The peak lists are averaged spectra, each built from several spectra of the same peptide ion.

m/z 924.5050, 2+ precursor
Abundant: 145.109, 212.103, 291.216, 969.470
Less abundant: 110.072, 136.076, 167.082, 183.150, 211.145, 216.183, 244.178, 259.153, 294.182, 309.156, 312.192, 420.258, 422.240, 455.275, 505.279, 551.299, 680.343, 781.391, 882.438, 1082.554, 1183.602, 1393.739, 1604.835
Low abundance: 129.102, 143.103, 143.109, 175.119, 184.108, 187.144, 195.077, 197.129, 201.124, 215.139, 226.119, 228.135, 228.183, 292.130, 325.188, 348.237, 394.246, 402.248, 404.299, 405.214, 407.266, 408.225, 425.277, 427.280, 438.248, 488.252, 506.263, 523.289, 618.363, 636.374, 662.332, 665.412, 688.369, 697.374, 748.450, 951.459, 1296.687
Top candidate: [iTRAQ4plex]-VPNPLTISTTEMEK[iTRAQ4plex], confident
Organism: Plasmodium falciparum
Stretches of unproven order: P2-N3
Peaks accounted for: cleaved tag at 145.109; internal-PL-CO at 183.150; internal-PN-CO at 184.108; internal-LT-CO at 187.144; internal-LT-H2O at 197.129; internal-IS at 201.124; internal-PL at 211.145; internal-PN at 212.103; internal-LT at 215.139; a1 at 216.183; b1 at 244.178; y1 at 291.216; internal-PLT-H2O at 294.182; internal-PNP at 309.156; internal-PLT at 312.192; internal-NPL at 325.188; y2-H2O at 402.248; y2 at 420.258; internal-PNPL at 422.240; internal-PLTI at 425.277; a3 at 427.280; b3-NH3 at 438.248; b3 at 455.275; internal-PNPLT at 523.289; y3 at 551.299; internal-PNPLTI at 636.374; y4-H2O at 662.332; b5 at 665.412; y4 at 680.343; y11-H2O++ at 688.369; y11++ at 697.374; b6-H2O at 748.450; y5 at 781.391; y6 at 882.438; y7-H2O at 951.459; y7 at 969.470; y8 at 1082.554; y9 at 1183.602; y10 at 1296.687; y11 at 1393.739; y13 at 1604.835

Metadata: Species sampled: Plasmodium falciparum. The fragments were produced by HCD.